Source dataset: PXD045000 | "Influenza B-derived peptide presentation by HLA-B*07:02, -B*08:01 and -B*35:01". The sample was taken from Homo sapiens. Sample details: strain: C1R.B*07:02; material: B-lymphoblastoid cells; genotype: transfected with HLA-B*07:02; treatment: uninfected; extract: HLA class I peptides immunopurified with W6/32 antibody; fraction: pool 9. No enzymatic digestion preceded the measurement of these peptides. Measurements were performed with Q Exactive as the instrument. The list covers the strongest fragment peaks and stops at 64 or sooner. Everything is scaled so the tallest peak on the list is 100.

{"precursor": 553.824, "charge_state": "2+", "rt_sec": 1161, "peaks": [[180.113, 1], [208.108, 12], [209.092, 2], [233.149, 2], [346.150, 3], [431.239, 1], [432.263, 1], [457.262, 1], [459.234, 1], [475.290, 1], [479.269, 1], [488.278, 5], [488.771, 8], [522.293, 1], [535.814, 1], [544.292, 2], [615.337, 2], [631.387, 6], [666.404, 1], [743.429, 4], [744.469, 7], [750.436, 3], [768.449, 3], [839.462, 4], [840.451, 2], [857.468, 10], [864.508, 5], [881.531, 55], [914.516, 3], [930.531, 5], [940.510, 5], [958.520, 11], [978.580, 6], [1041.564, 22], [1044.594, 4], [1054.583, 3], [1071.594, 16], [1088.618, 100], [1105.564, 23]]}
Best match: QPHLRKNTL
Match probability: 99%
Molecular formula: C48H83N17O13 | Calculated mass: 1105.6356 Da | Bond coverage: 7 of 8 | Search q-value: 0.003 | Protein: E3 ubiquitin-protein ligase RNF135 (RNF135, Q8IUD6) | Location: 69-77 | Species: Homo sapiens | Measured neutral mass: 1105.633 Da
Peak annotations:
y2 233.149
y4 475.290
y5 631.387
y6 744.469
y7 881.531
y8 978.580
b8^2 488.278
y7-NH3 864.508
y7-H2O^2 432.263
b2-H2O 208.108
b2-NH3 209.092
b3-NH3 346.150
b4-NH3 459.234
b5-NH3 615.337
b6-NH3 743.429
b7-NH3 857.468
b8-NH3 958.520
b8-H2O^2 479.269